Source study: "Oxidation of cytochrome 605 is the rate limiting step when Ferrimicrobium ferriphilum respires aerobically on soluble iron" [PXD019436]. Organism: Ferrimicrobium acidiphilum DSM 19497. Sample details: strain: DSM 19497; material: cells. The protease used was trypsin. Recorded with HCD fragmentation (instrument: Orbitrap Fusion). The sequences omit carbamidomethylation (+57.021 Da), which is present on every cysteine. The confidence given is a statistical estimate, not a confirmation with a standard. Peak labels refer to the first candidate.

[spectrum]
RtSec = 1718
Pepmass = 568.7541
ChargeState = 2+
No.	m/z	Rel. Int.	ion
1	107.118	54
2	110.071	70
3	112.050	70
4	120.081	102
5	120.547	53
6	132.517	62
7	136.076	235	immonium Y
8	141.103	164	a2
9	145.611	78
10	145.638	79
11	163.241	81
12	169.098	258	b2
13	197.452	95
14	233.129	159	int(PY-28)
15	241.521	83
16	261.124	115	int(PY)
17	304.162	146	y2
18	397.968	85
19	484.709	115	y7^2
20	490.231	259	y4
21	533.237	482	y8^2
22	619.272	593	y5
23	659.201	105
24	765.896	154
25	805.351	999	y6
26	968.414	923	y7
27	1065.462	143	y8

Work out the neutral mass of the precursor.
By the relation M = (m/z − 1.00728) × 2, M is 1135.494 Da.

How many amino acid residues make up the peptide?
9 residues.

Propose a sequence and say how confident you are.
APYWEGQ[Deamidated]ER - confident

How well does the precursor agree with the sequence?
Compared with the calculated m/z (568.7540), the error amounts to +0.2 ppm.

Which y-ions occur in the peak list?
y2, y4, y5, y6, y7 and y8.

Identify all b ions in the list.
b2.